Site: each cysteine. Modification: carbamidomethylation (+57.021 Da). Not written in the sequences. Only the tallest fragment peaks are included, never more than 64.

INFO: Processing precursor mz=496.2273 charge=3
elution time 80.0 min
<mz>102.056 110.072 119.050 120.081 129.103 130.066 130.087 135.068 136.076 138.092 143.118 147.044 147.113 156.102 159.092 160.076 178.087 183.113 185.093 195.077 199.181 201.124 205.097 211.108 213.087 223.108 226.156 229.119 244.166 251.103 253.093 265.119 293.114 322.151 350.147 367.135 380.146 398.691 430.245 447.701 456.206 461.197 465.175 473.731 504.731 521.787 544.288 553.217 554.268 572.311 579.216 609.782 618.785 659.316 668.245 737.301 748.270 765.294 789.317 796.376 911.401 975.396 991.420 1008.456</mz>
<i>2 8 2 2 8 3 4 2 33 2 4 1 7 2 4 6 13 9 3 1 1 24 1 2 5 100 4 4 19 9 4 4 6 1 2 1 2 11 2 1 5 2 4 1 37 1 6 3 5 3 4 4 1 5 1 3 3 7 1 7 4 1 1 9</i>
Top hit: SYEVPDHDNWPK (0.99)
Modifications: none | Theoretical neutral mass: 1485.6525 Da | Precursor error: +5.1 ppm | Share of listed intensity explained: 84% | Protein match: Peroxisomal trans-2-enoyl-CoA reductase (PECR, Q9BY49) | Protein positions: 271-282 | Measured neutral mass: 1485.660 Da | Residues the ladder does not order: S1-Y2
Fragment ions: 147.113 [y1], 244.166 [y2], 430.245 [y3], 544.288 [y4], 659.316 [y5], 796.376 [y6], 398.691 [y6 2+], 911.401 [y7], 456.206 [y7 2+], 1008.456 [y8], 504.731 [y8 2+], 554.268 [y9 2+], 618.785 [y10 2+], 251.103 [b2], 380.146 [b3], 129.103 [y1-H2O], 130.087 [y1-NH3], 226.156 [y2-H2O], 991.420 [y8-NH3], 609.782 [y10-H2O 2+], 223.108 [a2], 185.093 [int(PD-CO)], 201.124 [int(EV-CO)], 211.108 [int(EV-H2O)], 213.087 [int(PD)], 229.119 [int(EV)], 253.093 [int(DH)], 265.119 [int(YE-CO)], 293.114 [int(YE)], 350.147 [int(PDH)], 367.135 [int(HDN)], 465.175 [int(PDHD)], 553.217 [int(HDNW)], 579.216 [int(PDHDN)], 765.294 [int(PDHDNW)], 102.056 [immonium E], 110.072 [immonium H], 136.076 [immonium Y], 159.092 [immonium W]

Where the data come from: The sample derives from Homo sapiens. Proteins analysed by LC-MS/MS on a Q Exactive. Sample details: method: Q Exactive, LC-MS/MS. Peptide fragmentation: HCD.